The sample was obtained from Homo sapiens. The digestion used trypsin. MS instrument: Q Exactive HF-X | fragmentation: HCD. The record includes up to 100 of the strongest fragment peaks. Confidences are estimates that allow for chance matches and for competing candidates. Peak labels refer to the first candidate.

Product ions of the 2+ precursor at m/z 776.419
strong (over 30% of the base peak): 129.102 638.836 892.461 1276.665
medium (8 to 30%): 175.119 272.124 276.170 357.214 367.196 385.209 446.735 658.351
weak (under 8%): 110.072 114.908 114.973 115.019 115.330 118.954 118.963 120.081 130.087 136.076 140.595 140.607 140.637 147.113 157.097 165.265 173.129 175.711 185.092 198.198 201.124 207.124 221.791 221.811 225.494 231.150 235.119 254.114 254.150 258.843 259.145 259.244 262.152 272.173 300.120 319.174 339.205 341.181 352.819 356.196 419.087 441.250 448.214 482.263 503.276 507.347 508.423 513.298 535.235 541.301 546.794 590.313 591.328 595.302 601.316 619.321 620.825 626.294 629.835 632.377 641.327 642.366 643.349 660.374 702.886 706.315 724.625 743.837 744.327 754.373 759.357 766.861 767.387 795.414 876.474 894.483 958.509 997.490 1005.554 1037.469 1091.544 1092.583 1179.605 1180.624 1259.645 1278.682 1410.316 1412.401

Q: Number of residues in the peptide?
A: Peptide length = 14 residues.

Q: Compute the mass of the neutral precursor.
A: Neutral mass: 1550.823 Da; formula: (m/z − 1.00728) × 2.

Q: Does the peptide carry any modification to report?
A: No modifications to list.

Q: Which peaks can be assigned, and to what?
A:
y_12^2: 638.836
y_8: 892.461
y_12: 1276.665
y_6: 658.351
b_2: 276.170
PSSL internal: 385.209
PSS internal: 272.124
y_1: 175.119
y_8^2: 446.735
y_13^2: 702.886
F immonium: 120.081
PSS-18 internal: 254.114
y_11: 1179.605
y_10: 1092.583
y_3: 319.174
PSSLPH internal: 619.321
y_9: 1005.554
y_12-18^2: 629.835
PS internal: 185.092
b_6: 660.374
y_10^2: 546.794
y_7: 795.414
b_8: 894.483
PH internal: 235.119
H immonium: 110.072
y_11^2: 590.313
PS-28 internal: 157.097
y_9^2: 503.276
b_6-17: 643.349
y_4: 448.214
b_2-17: 259.145
y_12-17: 1259.645
a_6: 632.377
y_6-17: 641.327
PSSLP internal: 482.263
PH-28 internal: 207.124
b_6-18: 642.366
b_3-17: 356.196
b_8-18: 876.474
SL-28 internal: 173.129
SL internal: 201.124
y_2: 262.152

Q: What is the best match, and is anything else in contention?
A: FKPSSLPHPLEGSR
Confidence: high

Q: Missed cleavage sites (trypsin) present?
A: No, none.

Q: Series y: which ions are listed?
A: y1, y2, y3, y4, y6, y7, y8, y9, y10, y11, y12 and y13.

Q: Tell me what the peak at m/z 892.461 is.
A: It is y_8 at m/z 892.461: the last 8 residues (PHPLEGSR), charge 1+.